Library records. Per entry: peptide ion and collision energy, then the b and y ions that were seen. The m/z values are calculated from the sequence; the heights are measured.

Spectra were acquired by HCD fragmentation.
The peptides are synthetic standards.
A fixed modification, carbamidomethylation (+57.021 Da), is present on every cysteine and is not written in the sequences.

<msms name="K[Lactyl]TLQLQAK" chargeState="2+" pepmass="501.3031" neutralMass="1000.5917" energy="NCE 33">
<mass_to_charge>147.113 218.150 230.150 272.160 302.171 346.208 415.255 459.293 543.314 587.351 656.398 700.435 784.456 801.483 855.493</mass_to_charge>
<abundance>38.7 29.2 3.0 1.4 32.2 25.4 14.2 45.6 12.7 32.4 6.3 100.0 9.1 74.2 5.9</abundance>
<ion>"y1" "y2" "y4^2" "b4^2" "b2" "y3" "b3" "y4" "b4" "y5" "b5" "y6" "b6" "y7" "b7"</ion>
</msms>

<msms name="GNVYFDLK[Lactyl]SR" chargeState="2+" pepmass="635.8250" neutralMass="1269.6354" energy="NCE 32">
<mass_to_charge>136.074 172.072 175.119 262.151 271.140 434.203 462.267 505.253 575.351 690.378 837.446 1000.510 1009.499 1099.578</mass_to_charge>
<abundance>34.6 100.0 19.1 10.5 42.6 2.7 18.9 0.5 41.9 41.9 80.1 56.9 2.8 5.7</abundance>
<ion>"imm Y" "b2" "y1" "y2" "b3" "b4" "y3" "b8^2" "y4" "y5" "y6" "y7" "b8" "y8"</ion>
</msms>

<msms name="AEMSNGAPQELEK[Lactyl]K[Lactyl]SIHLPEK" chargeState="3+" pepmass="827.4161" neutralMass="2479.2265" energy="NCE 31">
<mass_to_charge>147.113 201.087 276.155 332.127 373.208 419.159 486.292 512.295 590.224 623.351 661.261 729.332 736.435 797.938 823.467 861.967 910.494 946.012 974.523 1023.583 1031.544 1075.060 1128.499 1140.581 1167.568 1223.699 1257.542 1352.742 1465.826 1594.869 1819.980</mass_to_charge>
<abundance>42.7 100.0 13.9 9.3 85.9 0.9 16.7 7.5 6.1 25.5 6.7 0.8 4.8 11.6 29.7 3.3 57.6 11.2 15.7 8.5 9.6 14.9 23.5 5.1 6.6 1.1 1.1 10.3 0.9 1.9 0.8</abundance>
<ion>"y1" "b2" "y2" "b3" "y3" "b4" "y4" "y8^2" "b6" "y5" "b7" "b13^2" "y6" "y12^2" "y7" "y13^2" "y14^2" "y15^2" "y16^2" "y8" "y17^2" "y18^2" "b11" "y19^2" "b20^2" "y9" "b12" "y10" "y11" "y12" "y14"</ion>
</msms>

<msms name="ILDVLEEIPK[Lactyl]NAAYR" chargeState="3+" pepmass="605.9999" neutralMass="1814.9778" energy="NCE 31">
<mass_to_charge>175.119 227.175 338.182 342.202 409.219 441.271 446.238 480.257 554.355 567.301 594.299 683.397 688.364 794.416 795.412 891.468 1004.552 1133.595</mass_to_charge>
<abundance>89.8 2.3 1.8 16.5 19.2 16.6 100.0 14.2 15.1 2.5 17.5 13.6 6.5 10.6 3.9 83.7 10.7 7.1</abundance>
<ion>"y1" "b2" "y2" "b3" "y3" "b4" "y7^2" "y4" "b5" "y9^2" "y5" "b6" "y11^2" "y6" "y13^2" "y7" "y8" "y9"</ion>
</msms>

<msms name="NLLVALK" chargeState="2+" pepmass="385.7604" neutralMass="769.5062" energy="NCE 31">
<mass_to_charge>147.113 228.134 272.197 331.234 341.218 440.287 543.386 624.408 656.471</mass_to_charge>
<abundance>15.0 29.1 3.4 29.6 0.2 4.5 100.0 0.2 44.6</abundance>
<ion>"y1" "b2" "y5^2" "y3" "b3" "b4" "y5" "b6" "y6"</ion>
</msms>

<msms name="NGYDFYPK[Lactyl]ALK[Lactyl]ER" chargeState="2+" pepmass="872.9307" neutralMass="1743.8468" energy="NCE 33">
<mass_to_charge>175.119 304.162 335.135 493.287 504.278 574.819 617.362 688.399 888.515 985.568 1148.631 1295.699 1410.726</mass_to_charge>
<abundance>10.7 2.0 1.2 9.5 5.3 1.9 5.8 6.3 5.4 100.0 27.8 10.8 8.1</abundance>
<ion>"y1" "y2" "b3" "y7^2" "y3" "y8^2" "y4" "y5" "y6" "y7" "y8" "y9" "y10"</ion>
</msms>

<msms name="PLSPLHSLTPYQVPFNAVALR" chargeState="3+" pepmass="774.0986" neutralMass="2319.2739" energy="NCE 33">
<mass_to_charge>175.119 211.144 288.203 298.176 444.259 603.830 643.389 645.372 667.859 790.457 887.510 946.536 986.578 1206.652 1334.710 1433.779</mass_to_charge>
<abundance>17.5 16.0 4.3 5.4 7.7 5.8 17.8 4.7 10.7 9.2 100.0 17.3 10.9 9.0 8.6 7.6</abundance>
<ion>"y1" "b2" "y2" "b3" "y8^2" "b11^2" "y6" "b6" "b12^2" "y7" "y8" "b9" "y9" "b11" "b12" "b13"</ion>
</msms>

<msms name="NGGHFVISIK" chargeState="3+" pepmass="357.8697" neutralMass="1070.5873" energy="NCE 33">
<mass_to_charge>147.113 174.118 260.197 347.229 422.258 450.769 460.313 479.279 559.381 706.450</mass_to_charge>
<abundance>100.0 1.0 30.8 61.2 12.1 2.6 26.8 7.8 15.8 22.5</abundance>
<ion>"y1" "y3^2" "y2" "y3" "y7^2" "y8^2" "y4" "y9^2" "y5" "y6"</ion>
</msms>

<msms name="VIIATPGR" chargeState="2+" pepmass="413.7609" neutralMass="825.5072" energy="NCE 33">
<mass_to_charge>175.119 213.160 215.624 232.140 326.244 329.193 397.281 430.241 501.278 614.362</mass_to_charge>
<abundance>46.2 5.8 2.7 3.2 3.1 33.0 1.1 30.5 100.0 1.0</abundance>
<ion>"y1" "b2" "y4^2" "y2" "b3" "y3" "b4" "y4" "y5" "y6"</ion>
</msms>

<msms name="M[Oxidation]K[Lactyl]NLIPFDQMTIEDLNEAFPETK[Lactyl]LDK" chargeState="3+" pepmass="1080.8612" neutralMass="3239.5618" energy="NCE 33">
<mass_to_charge>147.113 262.140 348.159 375.224 393.215 451.745 462.202 575.286 575.340 653.812 676.388 688.370 805.430 902.483 932.491 1049.551 1120.589 1175.577 1249.631 1306.617 1363.674 1407.665 1476.758 1591.785 1720.828</mass_to_charge>
<abundance>6.3 7.3 32.3 9.6 1.1 4.3 25.4 73.1 11.4 1.5 14.3 59.2 4.6 100.0 2.6 38.6 24.6 3.9 7.6 2.3 12.2 2.2 4.1 3.6 4.6</abundance>
<ion>"y1" "y2" "b2" "y3" "b6^2" "y7^2" "b3" "b4" "y4" "b10^2" "y5" "b5" "y6" "y7" "b7" "y8" "y9" "b9" "y10" "b10" "y11" "b11" "y12" "y13" "y14"</ion>
</msms>

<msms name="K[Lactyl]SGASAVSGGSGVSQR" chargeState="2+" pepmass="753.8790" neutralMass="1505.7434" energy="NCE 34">
<mass_to_charge>175.119 288.155 303.178 345.177 390.210 416.214 503.246 546.299 574.283 653.821 747.374 834.406 933.475 1004.512 1091.544 1162.581 1219.603 1306.635</mass_to_charge>
<abundance>28.1 17.2 3.8 27.0 7.9 12.1 4.5 4.6 6.2 27.9 28.4 100.0 47.0 35.3 55.5 12.0 44.2 73.0</abundance>
<ion>"y1" "b2" "y2" "b3" "y3" "b4" "b5" "y5" "b6" "y15^2" "y8" "y9" "y10" "y11" "y12" "y13" "y14" "y15"</ion>
</msms>

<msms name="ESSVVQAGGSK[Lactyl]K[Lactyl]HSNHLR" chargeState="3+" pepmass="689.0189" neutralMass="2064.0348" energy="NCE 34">
<mass_to_charge>175.119 217.082 288.203 304.114 403.182 425.262 482.260 539.305 582.318 625.834 626.337 654.344 682.855 718.374 763.396 782.403 831.937 881.471 924.987 963.512 1163.628 1307.682 1364.703 1435.740</mass_to_charge>
<abundance>32.6 7.3 15.7 22.9 14.0 11.9 4.9 7.3 10.2 14.3 41.2 20.4 79.9 100.0 49.7 48.7 78.5 7.4 14.7 26.8 7.7 5.5 15.4 15.7</abundance>
<ion>"y1" "b2" "y2" "b3" "b4" "y3" "y7^2" "y4" "y8^2" "y9^2" "y5" "y10^2" "y11^2" "y12^2" "y6" "y13^2" "y14^2" "y15^2" "y16^2" "y7" "y8" "y10" "y11" "y12"</ion>
</msms>

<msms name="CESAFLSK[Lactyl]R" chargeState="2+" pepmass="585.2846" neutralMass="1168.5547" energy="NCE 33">
<mass_to_charge>175.119 361.713 375.235 462.267 575.351 722.420 793.457 880.489 1009.531</mass_to_charge>
<abundance>11.7 0.9 4.6 27.8 34.2 49.1 30.8 100.0 11.5</abundance>
<ion>"y1" "y5^2" "y2" "y3" "y4" "y5" "y6" "y7" "y8"</ion>
</msms>

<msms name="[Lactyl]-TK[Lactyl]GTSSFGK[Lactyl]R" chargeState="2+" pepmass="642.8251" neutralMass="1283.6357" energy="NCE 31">
<mass_to_charge>174.076 175.119 374.192 375.235 377.198 427.201 431.214 432.257 532.261 556.291 579.325 666.357 753.389 854.437 911.458 1111.574</mass_to_charge>
<abundance>3.6 32.8 7.4 2.0 0.2 0.3 11.3 16.9 4.8 5.3 38.0 23.9 42.9 22.3 100.0 4.1</abundance>
<ion>"b1" "y1" "b2" "y2" "y6^2" "b7^2" "b3" "y3" "b4" "y9^2" "y4" "y5" "y6" "y7" "y8" "y9"</ion>
</msms>